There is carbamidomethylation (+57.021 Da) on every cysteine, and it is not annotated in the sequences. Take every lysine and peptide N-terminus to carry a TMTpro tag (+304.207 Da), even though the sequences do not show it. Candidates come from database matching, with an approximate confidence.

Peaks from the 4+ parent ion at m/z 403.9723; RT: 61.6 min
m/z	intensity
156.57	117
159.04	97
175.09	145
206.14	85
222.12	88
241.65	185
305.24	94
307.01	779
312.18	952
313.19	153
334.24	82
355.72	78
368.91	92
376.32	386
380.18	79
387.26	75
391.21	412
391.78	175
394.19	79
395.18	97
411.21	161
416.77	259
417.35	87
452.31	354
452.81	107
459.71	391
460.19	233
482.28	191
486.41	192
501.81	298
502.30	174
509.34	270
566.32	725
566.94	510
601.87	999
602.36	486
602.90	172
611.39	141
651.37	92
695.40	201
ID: FGWHAVEAVHR
Assignment confidence: secure
Modified residues: only the fixed ones; Calculated monoisotopic mass: 1611.8595 Da; Error: +0.4 ppm; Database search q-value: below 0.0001; Organism: Streptomyces formicae; Order not shown by the fragments: F1-G2
Assignments: y2(2+) = 156.57, immonium W = 159.04, y1 = 175.09, y3(2+) = 206.14, y4(2+) = 241.65, y8(3+) = 307.01, y2 = 312.18, y6(2+) = 355.72, y7(2+) = 391.21, y3-NH3 = 394.19, y3 = 411.21, b4(2+) = 416.77, b1 or b5(2+) = 452.31, y8(2+) = 459.71, y4 = 482.28, b6(2+) = 501.81, b2 = 509.34, b7(2+) = 566.32, b8(2+) = 601.87, y5 = 611.39, b9(2+) = 651.37, b3 = 695.40

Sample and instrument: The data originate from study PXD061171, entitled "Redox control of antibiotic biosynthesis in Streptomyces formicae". The origin of the sample is Streptomyces formicae. Experimental condition: material: whole-cell biomass; medium: SFM agar; time: 5 days growth. Proteolysis was carried out with trypsin. Instrument: Orbitrap Eclipse; fragmentation: CID. Expect fragment mass errors of up to 0.5 m/z.